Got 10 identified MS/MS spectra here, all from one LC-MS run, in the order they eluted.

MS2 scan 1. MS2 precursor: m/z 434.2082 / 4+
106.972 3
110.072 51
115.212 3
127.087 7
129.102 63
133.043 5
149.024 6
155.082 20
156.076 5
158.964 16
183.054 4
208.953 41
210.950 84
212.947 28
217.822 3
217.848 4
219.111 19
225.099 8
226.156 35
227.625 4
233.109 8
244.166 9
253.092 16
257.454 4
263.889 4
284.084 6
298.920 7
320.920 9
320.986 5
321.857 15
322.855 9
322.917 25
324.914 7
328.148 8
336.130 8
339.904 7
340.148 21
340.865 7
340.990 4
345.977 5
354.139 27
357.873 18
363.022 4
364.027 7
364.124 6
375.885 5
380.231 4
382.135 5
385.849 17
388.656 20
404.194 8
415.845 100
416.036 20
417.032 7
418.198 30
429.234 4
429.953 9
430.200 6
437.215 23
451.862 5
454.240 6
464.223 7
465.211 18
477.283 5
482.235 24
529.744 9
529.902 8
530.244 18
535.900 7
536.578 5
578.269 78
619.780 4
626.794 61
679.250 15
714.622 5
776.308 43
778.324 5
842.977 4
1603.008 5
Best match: KTDHPPGPKPC(cam)DC(cam)PK 0.99
Modified residues: carbamidomethylation on C11 and carbamidomethylation on C13; Formula: C73H116N22O23S2; Precursor error: +0.7 ppm
Labelled peaks: imm H at 110.072, y1-18 at 129.102, imm C(cam) at 133.043, y2-18 at 226.156, b4-17^2 at 233.109, y2 at 244.166, b3-17 at 328.148, internal TDH-18 at 336.130, internal TDH at 354.139, internal PGPK at 380.231, y10^3 at 385.849, y6^2 at 388.656, y3 at 404.194, y11^3 at 418.198, precursor-17^4 at 429.953, a4 at 454.240, b4-18 at 464.223, b4-17 at 465.211, internal PPGPK at 477.283, b4 at 482.235, y9^2 at 529.744, b14^3 at 529.902, y10^2 at 578.269, y11^2 at 626.794, y5 at 679.250, y6 at 776.308

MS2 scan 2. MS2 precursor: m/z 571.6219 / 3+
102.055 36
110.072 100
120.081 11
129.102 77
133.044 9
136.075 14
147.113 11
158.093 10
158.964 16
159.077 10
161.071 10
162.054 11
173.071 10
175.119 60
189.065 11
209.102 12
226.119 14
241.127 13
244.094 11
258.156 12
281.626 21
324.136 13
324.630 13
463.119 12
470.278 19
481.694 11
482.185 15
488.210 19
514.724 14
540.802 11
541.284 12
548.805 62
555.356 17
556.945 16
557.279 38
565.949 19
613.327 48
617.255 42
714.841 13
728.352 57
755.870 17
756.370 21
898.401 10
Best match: TRDDEPAC(cam)GRPLGIR 0.90
Modified residues: carbamidomethylation on C8; Formula: C69H117N25O24S; Precursor error: +0.9 ppm; Protein: Adipocyte plasma membrane-associated protein (APMAP, A0ABI7VY13); Organism: Felis catus
Labelled peaks: imm E at 102.055, imm C(cam) at 133.044, y1-17 at 158.093, y1 at 175.119, b2-17 at 241.127, b2 at 258.156, b4 at 488.210, y10^2 at 548.805, y5 at 555.356, precursor-17^3 at 565.949, y11^2 at 613.327, b5 at 617.255, y13^2 at 728.352

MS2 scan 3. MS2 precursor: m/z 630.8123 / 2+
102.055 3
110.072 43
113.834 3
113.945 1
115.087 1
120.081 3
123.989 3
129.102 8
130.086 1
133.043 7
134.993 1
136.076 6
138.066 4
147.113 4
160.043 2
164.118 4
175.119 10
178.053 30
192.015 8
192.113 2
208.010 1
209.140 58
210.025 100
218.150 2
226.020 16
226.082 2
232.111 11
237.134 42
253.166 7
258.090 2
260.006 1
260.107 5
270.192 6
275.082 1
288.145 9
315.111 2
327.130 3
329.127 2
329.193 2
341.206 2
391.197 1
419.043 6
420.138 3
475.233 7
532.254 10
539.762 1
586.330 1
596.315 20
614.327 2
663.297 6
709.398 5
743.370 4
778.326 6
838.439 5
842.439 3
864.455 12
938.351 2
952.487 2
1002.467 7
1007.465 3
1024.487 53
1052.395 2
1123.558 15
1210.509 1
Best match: HVC(cam)GGFLVSER 0.99
Modified residues: carbamidomethylation on C3; Formula: C54H85N17O16S; Precursor error: +1.6 ppm; Protein: Complement factor D (MPP2, A0ABI8A739); Organism: Felis catus
Labelled peaks: imm E at 102.055, imm H at 110.072, imm F at 120.081, imm C(cam) at 133.043, y1 at 175.119, a2 at 209.140, internal VC(cam)-28 at 232.111, b2 at 237.134, internal VC(cam) at 260.107, internal C(cam)GG at 275.082, y3 at 391.197, y8 at 864.455, y9-17 at 1007.465, y9 at 1024.487, y10 at 1123.558

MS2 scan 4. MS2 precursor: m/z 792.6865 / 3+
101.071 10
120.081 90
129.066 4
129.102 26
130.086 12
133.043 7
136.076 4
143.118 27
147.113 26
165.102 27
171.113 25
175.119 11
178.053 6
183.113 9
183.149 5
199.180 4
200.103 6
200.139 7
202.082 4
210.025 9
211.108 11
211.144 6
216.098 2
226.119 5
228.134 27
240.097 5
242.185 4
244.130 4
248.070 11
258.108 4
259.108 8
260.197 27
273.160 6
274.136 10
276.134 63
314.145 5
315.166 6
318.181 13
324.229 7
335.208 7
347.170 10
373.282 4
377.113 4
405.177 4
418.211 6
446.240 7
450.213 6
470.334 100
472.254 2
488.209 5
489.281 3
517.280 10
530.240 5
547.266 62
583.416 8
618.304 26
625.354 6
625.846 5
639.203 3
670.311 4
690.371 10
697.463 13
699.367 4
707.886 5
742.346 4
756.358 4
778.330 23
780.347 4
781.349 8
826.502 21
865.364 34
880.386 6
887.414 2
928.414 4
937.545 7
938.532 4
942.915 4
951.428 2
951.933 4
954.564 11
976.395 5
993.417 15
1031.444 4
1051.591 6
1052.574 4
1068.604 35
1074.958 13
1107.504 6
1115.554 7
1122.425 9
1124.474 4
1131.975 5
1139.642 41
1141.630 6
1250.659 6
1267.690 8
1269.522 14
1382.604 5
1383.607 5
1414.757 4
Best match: INSC(cam)EFDKIFEQSC(cam)APGSMR 0.99
Modified residues: carbamidomethylation on C4 and carbamidomethylation on C14; Formula: C99H154N28O34S3; Precursor error: +1.4 ppm; Protein: Serotransferrin (TF, A0ABI7XZV6); Organism: Felis catus
Labelled peaks: imm Q at 101.071, imm F at 120.081, imm C(cam) at 133.043, y1 at 175.119, a2 at 200.139, b2-17 at 211.108, internal APG at 226.119, b2 at 228.134, y5^2 at 274.136, b3 at 315.166, internal SC(cam)E at 377.113, internal FEQ at 405.177, y4 at 450.213, y9-18^2 at 488.209, y5-17 at 530.240, y5 at 547.266, y6 at 618.304, y7 at 778.330, y8 at 865.364, y16-17^2 at 942.915, y16^2 at 951.428, y16^2 M+1 at 951.933, y9-17 at 976.395, y9 at 993.417, y17^2 at 1031.444, y18^2 at 1074.958, b9 at 1107.504, y19^2 at 1131.975, y11 at 1269.522, y12 at 1382.604, b11 at 1383.607

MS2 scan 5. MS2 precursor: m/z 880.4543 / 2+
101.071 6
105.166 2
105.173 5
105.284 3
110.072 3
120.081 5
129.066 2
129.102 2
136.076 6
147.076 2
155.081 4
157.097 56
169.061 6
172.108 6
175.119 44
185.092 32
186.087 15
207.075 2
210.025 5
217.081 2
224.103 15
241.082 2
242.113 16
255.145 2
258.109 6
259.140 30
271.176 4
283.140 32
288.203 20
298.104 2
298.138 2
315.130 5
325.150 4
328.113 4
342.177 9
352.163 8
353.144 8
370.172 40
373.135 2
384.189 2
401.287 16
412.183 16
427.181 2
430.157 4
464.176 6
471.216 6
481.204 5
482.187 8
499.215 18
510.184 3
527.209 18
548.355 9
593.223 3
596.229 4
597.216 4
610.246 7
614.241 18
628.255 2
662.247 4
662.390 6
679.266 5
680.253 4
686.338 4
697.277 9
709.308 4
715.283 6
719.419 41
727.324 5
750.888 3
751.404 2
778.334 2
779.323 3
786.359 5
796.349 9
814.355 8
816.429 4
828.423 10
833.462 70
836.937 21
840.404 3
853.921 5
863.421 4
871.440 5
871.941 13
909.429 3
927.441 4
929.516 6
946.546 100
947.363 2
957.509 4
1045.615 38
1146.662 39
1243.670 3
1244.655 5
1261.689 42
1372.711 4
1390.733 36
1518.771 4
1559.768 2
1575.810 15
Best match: SPGQEDTVLNGNFIIR 0.99
Modified residues: none; Formula: C76H122N22O26; Precursor error: +2.3 ppm; Protein: Inter-alpha-trypsin inhibitor heavy chain 4 (ITIH4, A0ABI7XZM6); Organism: Felis catus
Labelled peaks: imm Q at 101.071, imm F at 120.081, internal PG at 155.081, a2 at 157.097, y1 at 175.119, b2 at 185.092, internal GQ at 186.087, internal DT at 217.081, b3-18 at 224.103, b3 at 242.113, internal QE at 258.109, y2-17 at 271.176, internal PGQ at 283.140, y2 at 288.203, internal GQE at 315.130, a4 at 342.177, b4-18 at 352.163, b4-17 at 353.144, b4 at 370.172, internal QED at 373.135, y3 at 401.287, internal PGQE at 412.183, internal GQED at 430.157, a5 at 471.216, b5-18 at 481.204, b5-17 at 482.187, b5 at 499.215, internal PGQED at 527.209, y4 at 548.355, b6-18 at 596.229, b6-17 at 597.216, b6 at 614.241, internal PGQEDT at 628.255, b7-18 at 697.277, b7 at 715.283, y6 at 719.419, y13-18^2 at 750.888, a8 at 786.359, b8-18 at 796.349, b8 at 814.355, y7-17 at 816.429, y15-17^2 at 828.423, y7 at 833.462, y15^2 at 836.937, precursor-18^2 at 871.440, precursor-17^2 at 871.941, b9-18 at 909.429, b9 at 927.441, y8-17 at 929.516, y8 at 946.546, y9 at 1045.615, y10 at 1146.662, y11-18 at 1243.670, y11-17 at 1244.655, y11 at 1261.689, y12-18 at 1372.711, y12 at 1390.733, y14 at 1575.810

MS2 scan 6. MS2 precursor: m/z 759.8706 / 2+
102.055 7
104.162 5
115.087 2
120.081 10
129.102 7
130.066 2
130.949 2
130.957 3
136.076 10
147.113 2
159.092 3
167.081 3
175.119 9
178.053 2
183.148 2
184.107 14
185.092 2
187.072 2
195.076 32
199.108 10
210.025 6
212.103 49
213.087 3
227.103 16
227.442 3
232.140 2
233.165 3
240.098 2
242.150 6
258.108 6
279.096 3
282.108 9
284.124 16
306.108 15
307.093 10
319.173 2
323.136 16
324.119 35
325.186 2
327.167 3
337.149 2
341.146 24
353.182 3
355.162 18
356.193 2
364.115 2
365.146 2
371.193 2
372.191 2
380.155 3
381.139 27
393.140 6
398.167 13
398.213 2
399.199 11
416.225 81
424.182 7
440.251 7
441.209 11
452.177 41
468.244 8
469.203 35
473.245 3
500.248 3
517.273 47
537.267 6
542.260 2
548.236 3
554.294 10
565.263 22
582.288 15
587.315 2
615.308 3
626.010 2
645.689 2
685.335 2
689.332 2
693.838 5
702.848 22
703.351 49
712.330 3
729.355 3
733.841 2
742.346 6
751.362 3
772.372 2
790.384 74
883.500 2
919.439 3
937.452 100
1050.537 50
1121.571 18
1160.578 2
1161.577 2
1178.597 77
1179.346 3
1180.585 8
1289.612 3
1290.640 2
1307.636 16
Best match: NPEGALFSWTPSGR 0.99
Modified residues: none; Formula: C68H99N19O21; Precursor error: +0.2 ppm
Labelled peaks: imm E at 102.055, imm F at 120.081, imm W at 159.092, internal PS-18 at 167.081, y1 at 175.119, a2 at 184.107, internal PS at 185.092, internal EG at 187.072, b2-17 at 195.076, internal TP at 199.108, b2 at 212.103, internal PE at 227.103, y2 at 232.140, internal EGA-18 at 240.098, internal GAL at 242.150, internal EGA at 258.108, internal PEG at 284.124, y3 at 319.173, b3-18 at 323.136, b3-17 at 324.119, b3 at 341.146, internal PEGA at 355.162, internal EGAL at 371.193, b4-18 at 380.155, b4-17 at 381.139, b4 at 398.167, y4-18 at 398.213, y4-17 at 399.199, y4 at 416.225, a5 at 441.209, b5-17 at 452.177, internal PEGAL at 468.244, b5 at 469.203, y5-17 at 500.248, y5 at 517.273, a6 at 554.294, b6-17 at 565.263, b6 at 582.288, y6-18 at 685.335, y13-18^2 at 693.838, y13^2 at 702.848, y6 at 703.351, b7-17 at 712.330, b7 at 729.355, precursor-17^2 at 751.362, y7-18 at 772.372, y7 at 790.384, y8-18 at 919.439, y8 at 937.452, y9 at 1050.537, y10 at 1121.571, y11-18 at 1160.578, y11-17 at 1161.577, y11 at 1178.597, y12 at 1307.636

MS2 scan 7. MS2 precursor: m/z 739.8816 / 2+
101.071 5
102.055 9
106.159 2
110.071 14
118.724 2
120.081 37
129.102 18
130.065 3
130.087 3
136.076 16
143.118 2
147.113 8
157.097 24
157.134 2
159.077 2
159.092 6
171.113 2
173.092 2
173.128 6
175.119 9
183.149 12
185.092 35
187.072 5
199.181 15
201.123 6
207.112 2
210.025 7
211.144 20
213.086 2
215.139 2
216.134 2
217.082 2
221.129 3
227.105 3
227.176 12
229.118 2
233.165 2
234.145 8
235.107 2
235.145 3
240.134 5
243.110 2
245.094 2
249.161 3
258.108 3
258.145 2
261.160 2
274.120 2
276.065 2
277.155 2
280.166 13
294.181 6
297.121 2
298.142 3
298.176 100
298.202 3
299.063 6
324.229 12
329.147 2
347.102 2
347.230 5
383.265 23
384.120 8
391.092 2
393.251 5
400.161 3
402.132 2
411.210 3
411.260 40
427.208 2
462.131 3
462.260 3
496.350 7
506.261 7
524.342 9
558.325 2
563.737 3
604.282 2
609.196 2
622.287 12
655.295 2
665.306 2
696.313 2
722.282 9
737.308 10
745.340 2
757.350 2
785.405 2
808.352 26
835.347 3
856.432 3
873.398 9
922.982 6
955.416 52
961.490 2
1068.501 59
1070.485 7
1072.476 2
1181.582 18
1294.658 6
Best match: SPLIIFADC(cam)DLSK 0.99
Modified residues: carbamidomethylation on C9; Formula: C66H107N15O21S; Precursor error: -0.0 ppm; Protein: 10-formyltetrahydrofolate dehydrogenase (ALDH1L1, A0ABI7XFW3); Organism: Felis catus
Labelled peaks: imm F at 120.081, y1-18 at 129.102, y1-17 at 130.087, y1 at 147.113, a2 at 157.097, internal AD-28 at 159.077, internal LS-28 at 173.128, internal PL-28 at 183.149, b2 at 185.092, internal AD at 187.072, internal LI-28 at 199.181, internal LS at 201.123, internal PL at 211.144, y2-18 at 216.134, internal LI at 227.176, internal DL at 229.118, internal IF-28 at 233.165, y2 at 234.145, internal IF at 261.160, internal DC(cam) at 276.065, b3-18 at 280.166, b3 at 298.176, internal PLI at 324.229, internal ADC(cam) at 347.102, y3 at 347.230, a4 at 383.265, internal DC(cam)D at 391.092, b4-18 at 393.251, b4 at 411.260, internal ADC(cam)D at 462.131, y4 at 462.260, a5 at 496.350, b5 at 524.342, y5-18 at 604.282, y5 at 622.287, y6 at 737.308, y7 at 808.352, y8 at 955.416, y9 at 1068.501, y10 at 1181.582, y11 at 1294.658

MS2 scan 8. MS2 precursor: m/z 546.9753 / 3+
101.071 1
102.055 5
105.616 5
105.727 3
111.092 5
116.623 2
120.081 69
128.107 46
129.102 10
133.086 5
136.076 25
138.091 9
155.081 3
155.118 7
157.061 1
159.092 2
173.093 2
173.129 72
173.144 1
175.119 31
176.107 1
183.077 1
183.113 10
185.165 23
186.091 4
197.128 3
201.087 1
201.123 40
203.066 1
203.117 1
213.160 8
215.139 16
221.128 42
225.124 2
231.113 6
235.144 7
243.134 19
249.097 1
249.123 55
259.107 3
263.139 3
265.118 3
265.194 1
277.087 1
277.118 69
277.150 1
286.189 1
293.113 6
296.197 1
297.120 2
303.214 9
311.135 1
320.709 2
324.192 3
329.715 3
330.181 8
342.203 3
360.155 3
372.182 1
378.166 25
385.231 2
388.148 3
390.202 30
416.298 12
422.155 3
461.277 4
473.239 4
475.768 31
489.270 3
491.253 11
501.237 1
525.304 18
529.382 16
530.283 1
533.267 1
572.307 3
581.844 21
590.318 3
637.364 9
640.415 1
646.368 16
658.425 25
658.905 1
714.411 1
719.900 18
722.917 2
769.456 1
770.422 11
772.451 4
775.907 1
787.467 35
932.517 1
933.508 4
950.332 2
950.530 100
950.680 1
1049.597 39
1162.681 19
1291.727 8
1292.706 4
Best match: VTFELVYEELLKR 0.99
Modified residues: none; Formula: C77H123N17O22; Precursor error: +0.7 ppm; Protein: Inter-alpha-trypsin inhibitor heavy chain 4 (ITIH4, A0ABI7XZM6); Organism: Felis catus
Labelled peaks: imm E at 102.055, imm F at 120.081, imm Y at 136.076, a2 at 173.129, y1 at 175.119, b2-18 at 183.113, internal LV-28 at 185.165, b2 at 201.123, internal LV at 213.160, internal EL-28 at 215.139, internal TF-28 at 221.128, internal EL-18 at 225.124, internal TF-18 at 231.113, internal VY-28 at 235.144, internal EL at 243.134, internal TF at 249.123, internal FE-18 at 259.107, internal VY at 263.139, internal YE-28 at 265.118, y4^2 at 265.194, internal FE at 277.118, y2-17 at 286.189, internal YE at 293.113, y2 at 303.214, y5-18^2 at 320.709, internal ELV-18 at 324.192, y5^2 at 329.715, b3-18 at 330.181, internal ELV at 342.203, internal TFE-18 at 360.155, internal TFE at 378.166, y6-18^2 at 385.231, internal FEL at 390.202, y3 at 416.298, internal YEE at 422.155, y7^2 at 475.768, internal FELV at 489.270, internal TFEL at 491.253, y8^2 at 525.304, y4 at 529.382, b5-18 at 572.307, y9^2 at 581.844, b5 at 590.318, y10-18^2 at 637.364, y5-18 at 640.415, y10^2 at 646.368, y5 at 658.425, y11^2 at 719.900, y6-18 at 769.456, y12^2 at 770.422, y6 at 787.467, y7-18 at 932.517, y7-17 at 933.508, y7 at 950.530, y8 at 1049.597, y9 at 1162.681, y10 at 1291.727

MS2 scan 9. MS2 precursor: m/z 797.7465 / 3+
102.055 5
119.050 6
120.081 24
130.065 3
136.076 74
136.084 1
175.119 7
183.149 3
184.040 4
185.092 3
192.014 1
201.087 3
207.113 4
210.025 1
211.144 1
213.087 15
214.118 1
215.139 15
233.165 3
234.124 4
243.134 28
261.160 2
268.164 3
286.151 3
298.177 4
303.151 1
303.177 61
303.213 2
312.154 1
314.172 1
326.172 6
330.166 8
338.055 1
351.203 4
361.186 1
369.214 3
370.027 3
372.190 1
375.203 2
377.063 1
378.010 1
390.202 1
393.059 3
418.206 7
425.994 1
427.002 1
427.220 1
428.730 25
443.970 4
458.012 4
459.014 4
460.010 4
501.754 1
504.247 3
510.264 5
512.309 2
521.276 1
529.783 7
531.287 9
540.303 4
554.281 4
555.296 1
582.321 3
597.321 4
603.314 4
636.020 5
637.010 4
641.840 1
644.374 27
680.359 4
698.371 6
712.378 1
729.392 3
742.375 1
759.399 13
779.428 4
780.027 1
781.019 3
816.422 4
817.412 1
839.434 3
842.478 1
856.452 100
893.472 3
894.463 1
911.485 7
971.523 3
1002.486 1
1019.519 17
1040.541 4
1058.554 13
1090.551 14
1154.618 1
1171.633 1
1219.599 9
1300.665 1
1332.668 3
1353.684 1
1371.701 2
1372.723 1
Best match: LESPLGTVDFLEAYPDILDQR 0.90
Modified residues: none; Formula: C108H167N25O36; Precursor error: +7.2 ppm; Protein: Acyl-coenzyme A oxidase (ACOX3, A0ABI7Z2U2); Organism: Felis catus
Labelled peaks: imm E at 102.055, imm F at 120.081, imm Y at 136.076, y1 at 175.119, internal PL-28 at 183.149, internal SP at 185.092, internal EA at 201.087, internal PL at 211.144, internal PD at 213.087, a2 at 215.139, internal FL-28 at 233.165, b2 at 243.134, internal FL at 261.160, internal PLG at 268.164, y2-17 at 286.151, internal SPL at 298.177, y2 at 303.177, b3-18 at 312.154, y5-17^2 at 314.172, internal PDI at 326.172, b3 at 330.166, internal PLGT at 369.214, internal FLE-18 at 372.190, internal FLE at 390.202, y3 at 418.206, b4 at 427.220, y7^2 at 428.730, y8-17^2 at 501.754, y8^2 at 510.264, a5 at 512.309, y4 at 531.287, b5 at 540.303, internal PDILD at 554.281, b6 at 597.321, y5 at 644.374, b7-18 at 680.359, b7 at 698.371, y6-17 at 742.375, y6 at 759.399, b8-18 at 779.428, y7-17 at 839.434, y7 at 856.452, b9-18 at 894.463, y8-17 at 1002.486, y8 at 1019.519, y9 at 1090.551, b11-18 at 1154.618, y10 at 1219.599, y11 at 1332.668

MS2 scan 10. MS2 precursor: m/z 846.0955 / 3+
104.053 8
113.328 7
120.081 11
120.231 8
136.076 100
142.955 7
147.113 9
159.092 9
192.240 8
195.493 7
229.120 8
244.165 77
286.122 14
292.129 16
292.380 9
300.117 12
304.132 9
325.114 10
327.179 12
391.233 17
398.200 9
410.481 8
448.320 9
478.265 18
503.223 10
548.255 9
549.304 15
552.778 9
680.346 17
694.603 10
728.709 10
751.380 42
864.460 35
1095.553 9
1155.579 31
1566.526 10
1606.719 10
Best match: ATMMLTVGGTAYAIYQLAMASFPK 0.90
Modified residues: none; Formula: C115H182N26O32S3; Precursor error: +2.8 ppm; Protein: Cytochrome c oxidase subunit 7A2, mitochondrial (A0ABI7XI52); Organism: Felis catus
Labelled peaks: imm M at 104.053, imm F at 120.081, imm Y at 136.076, y1 at 147.113, y2 at 244.165, b3-18 at 286.122, internal YQ at 292.129, b3 at 304.132, y3 at 391.233, y4 at 478.265, b5 at 548.255, y5 at 549.304, y6 at 680.346, y7 at 751.380, y8 at 864.460, y10 at 1155.579

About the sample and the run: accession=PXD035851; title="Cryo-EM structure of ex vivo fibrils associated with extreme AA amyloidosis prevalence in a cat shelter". organism=Felis catus. Kidney amyloid fibrils extracted by collagenase digestion, Tris-EDTA homogenisation and water extraction; urea/DTT solubilised, alkylated, trypsin digested, C18 cleanup; nanoLC C18 70 min gradient, Q Exactive positive mode, top-10 HCD DDA. Conditions of this sample: strain: domestic short hair; material: kidney; health: AA amyloidosis with renal failure; setting: animal shelter. Enzyme: trypsin. Fragment spectra were generated by HCD and measured on Q Exactive.